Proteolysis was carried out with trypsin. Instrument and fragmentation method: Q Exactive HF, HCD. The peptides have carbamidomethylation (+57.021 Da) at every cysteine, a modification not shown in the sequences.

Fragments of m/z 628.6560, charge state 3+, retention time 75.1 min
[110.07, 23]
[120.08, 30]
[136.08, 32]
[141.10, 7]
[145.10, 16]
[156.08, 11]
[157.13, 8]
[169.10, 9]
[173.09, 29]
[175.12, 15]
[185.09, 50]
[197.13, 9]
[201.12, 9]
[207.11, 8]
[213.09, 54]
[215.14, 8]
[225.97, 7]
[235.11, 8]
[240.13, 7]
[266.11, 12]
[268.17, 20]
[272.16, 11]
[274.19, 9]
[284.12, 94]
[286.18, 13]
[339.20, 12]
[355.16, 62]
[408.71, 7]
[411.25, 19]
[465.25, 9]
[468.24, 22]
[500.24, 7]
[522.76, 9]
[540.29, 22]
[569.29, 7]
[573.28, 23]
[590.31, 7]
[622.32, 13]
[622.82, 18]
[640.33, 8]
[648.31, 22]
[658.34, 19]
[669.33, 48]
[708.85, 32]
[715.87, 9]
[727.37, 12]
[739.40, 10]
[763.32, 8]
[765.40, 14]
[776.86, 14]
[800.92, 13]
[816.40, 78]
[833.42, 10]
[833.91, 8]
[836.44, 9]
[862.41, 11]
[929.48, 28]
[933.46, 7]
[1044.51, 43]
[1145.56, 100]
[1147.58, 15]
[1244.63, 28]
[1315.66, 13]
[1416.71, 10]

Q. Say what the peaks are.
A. y9 (1145.56), b3 (284.12), y6 (816.40), b4 (355.16), b2 (213.09), a2 (185.09), y5 (669.33), y8 (1044.51), y12(2+) (708.85), imm(F) (120.08), internal TA (173.09), y10 (1244.63), y7 (929.48), imm(H) (110.07), y9(2+) (573.28), y4 (540.29), b5 (468.24), internal ALT-H2O (268.17), y11(2+) (658.34), y3 (411.25), y10(2+) (622.82), internal TA-CO (145.10), y1 (175.12), y13(2+) (765.40), internal ALT (286.18), y11 (1315.66), b7-H2O (622.32), y14(2+) (800.92), b3-H2O (266.11), internal TAV (272.16), b8 (739.40), y12 (1416.71), y15(2+) (836.44), internal PA (169.10), internal VT (201.12), y2 (274.19), internal LT-H2O (197.13), y8(2+) (522.76), y7(2+) (465.25), b7 (640.33), internal LT (215.14), internal PAA (240.13), y16(3+) (590.31), b6 (569.29), y6(2+) (408.71), internal PA-CO (141.10)

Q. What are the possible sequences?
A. DPAALTAVTDLFEEHVR - very strong, 99%